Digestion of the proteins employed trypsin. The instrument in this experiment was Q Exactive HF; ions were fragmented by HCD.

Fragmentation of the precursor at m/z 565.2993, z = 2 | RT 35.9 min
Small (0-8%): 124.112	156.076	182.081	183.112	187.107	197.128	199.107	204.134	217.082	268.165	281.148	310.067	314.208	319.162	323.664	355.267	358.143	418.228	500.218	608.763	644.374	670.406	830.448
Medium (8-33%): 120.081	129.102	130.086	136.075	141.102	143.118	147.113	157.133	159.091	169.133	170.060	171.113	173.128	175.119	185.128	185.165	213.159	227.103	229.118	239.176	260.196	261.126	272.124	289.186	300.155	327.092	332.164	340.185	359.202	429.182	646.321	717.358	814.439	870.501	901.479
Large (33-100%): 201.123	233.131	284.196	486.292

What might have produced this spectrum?
DIALAPMEAAK [99%]

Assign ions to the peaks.
y1+ +K (147.113) | y3+ +AA (289.186) | y4+ +E (418.228) | y6+ +PM (646.321) | y6++ (323.664) | y7+ +A (717.358) | y8+ +L (830.448) | y9+ +A (901.479) | b2+ +DI (229.118) | b3+ +A (300.155) | y1-H2O+ (129.102) | y1-NH3+ (130.086) | a2+ (201.123) | internal EAA (272.124) | internal PME (358.143) | internal APME (429.182) | internal PMEAA (500.218)

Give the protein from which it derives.
Solute carrier family 25 member 3 (Slc25a3, Q8VEM8), residues 172 to 182.

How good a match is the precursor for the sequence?
With a calculated m/z of 565.2997, the error comes to -0.8 ppm.

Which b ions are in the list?
b2 and b3.